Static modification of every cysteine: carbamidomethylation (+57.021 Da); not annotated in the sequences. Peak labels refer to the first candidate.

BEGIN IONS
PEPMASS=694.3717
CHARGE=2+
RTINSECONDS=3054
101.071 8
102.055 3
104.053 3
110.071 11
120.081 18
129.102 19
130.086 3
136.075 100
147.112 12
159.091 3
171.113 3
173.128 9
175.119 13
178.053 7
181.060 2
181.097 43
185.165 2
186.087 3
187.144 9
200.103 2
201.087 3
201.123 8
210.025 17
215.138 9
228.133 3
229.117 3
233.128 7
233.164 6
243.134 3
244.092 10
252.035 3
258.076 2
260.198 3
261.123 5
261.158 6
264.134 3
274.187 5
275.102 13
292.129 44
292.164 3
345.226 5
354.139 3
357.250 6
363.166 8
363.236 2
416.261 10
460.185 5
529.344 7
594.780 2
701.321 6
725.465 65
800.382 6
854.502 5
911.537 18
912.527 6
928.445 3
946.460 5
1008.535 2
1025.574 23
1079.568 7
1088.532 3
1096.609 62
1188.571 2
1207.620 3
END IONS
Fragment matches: 175.119 y1 +R; 345.226 y3 +GL; 416.261 y4 +A; 529.344 y5 +I; 725.465 y7 +PV; 363.236 y7^2+; 854.502 y8 +E; 911.537 y9 +G; 1025.574 y10 +N; 1096.609 y11 +A; 292.129 b2 +YQ; 363.166 b3 +A; 275.102 b2-NH3; 460.185 b4-NH3; 264.134 a2; 171.113 int. GL; 186.087 int. AN; 200.103 int. QA; 101.071 immonium Q; 102.055 immonium E; 136.075 immonium Y
Possible identities:
1) YQANGEPVIAGLR	0.99
Mods: none
Chemical formula: C61H98N18O19
Cleavages seen: 9 of 12
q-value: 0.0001
Order not shown by the fragments: Y1-Q2, P7-V8, G11-L12

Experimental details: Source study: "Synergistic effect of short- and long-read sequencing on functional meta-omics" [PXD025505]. Sample details: organism: human gut metagenome; material: feces; clinical group: healthy; extract: protein fraction from sequential DNA/RNA/protein extraction, in-gel tryptic digest. Protease used: trypsin. These spectra were measured on Q Exactive HF.